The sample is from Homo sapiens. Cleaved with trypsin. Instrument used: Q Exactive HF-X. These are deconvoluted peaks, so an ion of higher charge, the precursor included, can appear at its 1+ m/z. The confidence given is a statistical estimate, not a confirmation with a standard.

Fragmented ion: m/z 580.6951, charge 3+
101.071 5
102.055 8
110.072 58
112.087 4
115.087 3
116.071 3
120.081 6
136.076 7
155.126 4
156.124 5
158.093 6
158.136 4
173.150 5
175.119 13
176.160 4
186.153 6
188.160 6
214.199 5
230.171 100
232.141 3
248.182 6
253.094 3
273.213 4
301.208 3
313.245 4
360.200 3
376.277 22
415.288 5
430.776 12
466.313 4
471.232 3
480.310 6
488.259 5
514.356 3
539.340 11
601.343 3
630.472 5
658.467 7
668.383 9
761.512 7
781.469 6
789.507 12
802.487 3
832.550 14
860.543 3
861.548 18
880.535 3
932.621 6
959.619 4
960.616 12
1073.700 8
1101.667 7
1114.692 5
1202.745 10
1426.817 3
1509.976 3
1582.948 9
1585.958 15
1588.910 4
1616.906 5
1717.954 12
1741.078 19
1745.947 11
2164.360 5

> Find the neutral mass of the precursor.
The m/z less the proton mass (1.00728), all multiplied by 3, is 1739.063 Da.

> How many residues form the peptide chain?
9 residues.

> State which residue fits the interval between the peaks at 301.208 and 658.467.
The gap equals 357.259 and corresponds to lysine (K) with a TMT 6/10/11-plex tag, which has a residue mass of 357.258.

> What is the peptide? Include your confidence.
  (tmt)-AK(tmt)MAVIEYK(tmt): 99%

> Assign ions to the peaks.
{"102.055": "Imm-E", "136.076": "Imm-Y", "230.171": "cleaved tag", "273.213": "a1", "301.208": "b1", "376.277": "y1", "430.776": "b4++", "480.310": "b5++", "539.340": "y2", "630.472": "a2", "658.467": "b2", "668.383": "y3", "761.512": "a3", "781.469": "y4", "789.507": "b3", "832.550": "a4", "860.543": "b4", "880.535": "y5", "959.619": "b5"}